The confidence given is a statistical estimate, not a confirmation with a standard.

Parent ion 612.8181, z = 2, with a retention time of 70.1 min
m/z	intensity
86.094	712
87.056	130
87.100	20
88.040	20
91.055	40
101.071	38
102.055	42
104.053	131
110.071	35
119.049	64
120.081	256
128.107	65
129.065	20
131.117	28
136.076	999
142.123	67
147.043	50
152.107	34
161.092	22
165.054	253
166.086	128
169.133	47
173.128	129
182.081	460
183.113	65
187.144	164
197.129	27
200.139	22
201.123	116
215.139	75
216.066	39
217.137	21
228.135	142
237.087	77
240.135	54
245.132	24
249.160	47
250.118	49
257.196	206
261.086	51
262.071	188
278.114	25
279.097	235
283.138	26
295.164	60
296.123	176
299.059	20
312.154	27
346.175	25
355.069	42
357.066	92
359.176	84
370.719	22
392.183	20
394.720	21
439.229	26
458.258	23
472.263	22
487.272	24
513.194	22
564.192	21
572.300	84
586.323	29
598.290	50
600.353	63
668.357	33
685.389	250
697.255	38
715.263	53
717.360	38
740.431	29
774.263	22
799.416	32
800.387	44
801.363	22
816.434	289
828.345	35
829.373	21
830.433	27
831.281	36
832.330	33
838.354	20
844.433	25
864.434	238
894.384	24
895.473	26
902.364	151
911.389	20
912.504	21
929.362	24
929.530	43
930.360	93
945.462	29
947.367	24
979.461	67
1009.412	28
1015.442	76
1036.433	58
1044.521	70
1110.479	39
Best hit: VTEKNLMLNY, firm
Chemical formula: C54H89N13O17S
Mass error: -0.3 ppm
Matched intensity: 52%
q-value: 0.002
From protein: Ciliogenesis and planar polarity effector 1 (CPLANE1, Q9H799)
Organism: Homo sapiens
Order not shown by the fragments: V1-T2
Marked peaks: 136.076 = immonium Y, 86.094 = immonium L/I, 182.081 = y1, 816.434 = b7, 685.389 = b6, 279.097 = y2-17, 296.123 = y2, 228.135 = NL internal, 104.053 = immonium M, 87.056 = immonium N, 173.128 = a2, 201.123 = b2, 359.176 = NLM internal, 572.300 = b5, 183.113 = b2-18, 929.530 = b8, 102.055 = immonium E, 668.357 = b6-17, 799.416 = b7-17, 312.154 = b3-18, 895.473 = y7, 278.114 = y2-18, 487.272 = KNLM internal, 245.132 = LM internal, 458.258 = b4, 200.139 = NL-28 internal, 472.263 = NLML internal, 217.137 = LM-28 internal, 392.183 = y3-17

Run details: Source organism: Homo sapiens. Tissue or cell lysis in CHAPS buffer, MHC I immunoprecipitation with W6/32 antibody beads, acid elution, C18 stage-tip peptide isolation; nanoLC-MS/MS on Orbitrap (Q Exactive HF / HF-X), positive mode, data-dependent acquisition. The sample: extract: MHC class I immunoprecipitated peptides. Enzyme field: none; sample not digested.